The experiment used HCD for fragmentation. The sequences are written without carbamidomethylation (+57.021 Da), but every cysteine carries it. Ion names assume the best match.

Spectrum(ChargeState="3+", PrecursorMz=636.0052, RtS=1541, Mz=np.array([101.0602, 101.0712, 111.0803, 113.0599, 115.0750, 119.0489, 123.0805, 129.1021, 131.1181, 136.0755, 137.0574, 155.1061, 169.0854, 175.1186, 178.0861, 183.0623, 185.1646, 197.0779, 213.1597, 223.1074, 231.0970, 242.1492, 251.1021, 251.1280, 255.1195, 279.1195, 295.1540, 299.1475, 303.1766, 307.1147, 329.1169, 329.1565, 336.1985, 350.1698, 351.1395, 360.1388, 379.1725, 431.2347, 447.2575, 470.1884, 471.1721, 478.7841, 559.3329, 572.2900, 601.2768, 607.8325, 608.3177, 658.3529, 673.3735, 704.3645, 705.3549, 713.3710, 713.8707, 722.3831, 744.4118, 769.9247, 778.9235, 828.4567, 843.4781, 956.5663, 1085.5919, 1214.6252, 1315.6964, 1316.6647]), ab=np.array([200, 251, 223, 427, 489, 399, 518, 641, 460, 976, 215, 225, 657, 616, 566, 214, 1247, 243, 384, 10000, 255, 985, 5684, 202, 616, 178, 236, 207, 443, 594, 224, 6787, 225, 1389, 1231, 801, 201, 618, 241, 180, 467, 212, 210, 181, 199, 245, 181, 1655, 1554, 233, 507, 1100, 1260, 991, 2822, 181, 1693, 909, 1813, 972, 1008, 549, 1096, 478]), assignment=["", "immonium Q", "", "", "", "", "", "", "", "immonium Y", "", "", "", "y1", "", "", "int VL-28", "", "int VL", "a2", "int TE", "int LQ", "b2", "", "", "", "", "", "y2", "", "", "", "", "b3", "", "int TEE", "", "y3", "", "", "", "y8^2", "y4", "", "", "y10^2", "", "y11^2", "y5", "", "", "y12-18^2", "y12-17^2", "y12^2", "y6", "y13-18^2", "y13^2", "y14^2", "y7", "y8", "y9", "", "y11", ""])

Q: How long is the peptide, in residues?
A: Length: 16 residues.

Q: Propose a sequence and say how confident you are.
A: SYVLQTEELVANKQQR, probability 99%